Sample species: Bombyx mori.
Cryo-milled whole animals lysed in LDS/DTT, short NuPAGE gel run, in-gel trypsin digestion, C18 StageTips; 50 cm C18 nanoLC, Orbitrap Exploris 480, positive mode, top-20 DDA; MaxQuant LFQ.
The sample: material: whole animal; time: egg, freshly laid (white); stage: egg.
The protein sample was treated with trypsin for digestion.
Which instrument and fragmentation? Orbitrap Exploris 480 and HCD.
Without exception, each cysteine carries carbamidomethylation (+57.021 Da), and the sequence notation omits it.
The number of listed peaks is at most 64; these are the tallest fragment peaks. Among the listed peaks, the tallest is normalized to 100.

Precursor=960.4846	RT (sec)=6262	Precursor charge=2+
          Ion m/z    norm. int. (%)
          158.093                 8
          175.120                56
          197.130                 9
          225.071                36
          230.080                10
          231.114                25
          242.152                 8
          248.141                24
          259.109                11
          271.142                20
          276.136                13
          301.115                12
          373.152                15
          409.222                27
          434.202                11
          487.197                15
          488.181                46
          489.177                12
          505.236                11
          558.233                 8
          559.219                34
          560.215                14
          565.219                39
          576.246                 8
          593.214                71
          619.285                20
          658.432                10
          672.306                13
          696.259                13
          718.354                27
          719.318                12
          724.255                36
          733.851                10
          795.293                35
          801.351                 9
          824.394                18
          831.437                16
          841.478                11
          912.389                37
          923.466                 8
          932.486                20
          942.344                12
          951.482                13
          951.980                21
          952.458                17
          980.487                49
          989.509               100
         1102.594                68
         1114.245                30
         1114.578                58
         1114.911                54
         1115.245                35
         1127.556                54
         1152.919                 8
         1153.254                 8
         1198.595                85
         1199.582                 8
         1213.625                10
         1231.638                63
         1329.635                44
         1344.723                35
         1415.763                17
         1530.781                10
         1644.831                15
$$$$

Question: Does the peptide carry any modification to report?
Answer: None to report.

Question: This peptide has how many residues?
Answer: Residues: 18.

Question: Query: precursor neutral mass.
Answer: Computed: 1918.955 Da. Method: (m/z − 1.00728) × 2.

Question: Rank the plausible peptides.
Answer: QFNDALELGTIVNASGDR, 0.99

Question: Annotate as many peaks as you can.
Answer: y1-NH3 = 158.093 | y1 = 175.120 | int ND = 230.080 | a2 = 248.141 | b2-NH3 = 259.109 | b2 = 276.136 | int NDA = 301.115 | b3-NH3 = 373.152 | y4 = 434.202 | b4-H2O = 487.197 | b4-NH3 = 488.181 | y5 = 505.236 | b5-H2O = 558.233 | b5-NH3 = 559.219 | b5 = 576.246 | y6 = 619.285 | b6-NH3 = 672.306 | y7 = 718.354 | b7-NH3 = 801.351 | y8 = 831.437 | y9 = 932.486 | precursor-H2O^2+ = 951.482 | precursor-H2O^2+ M+1 = 951.980 | y10 = 989.509 | y11 = 1102.594 | y12-H2O = 1213.625 | y12 = 1231.638 | y13 = 1344.723 | y14 = 1415.763 | y15 = 1530.781 | y16 = 1644.831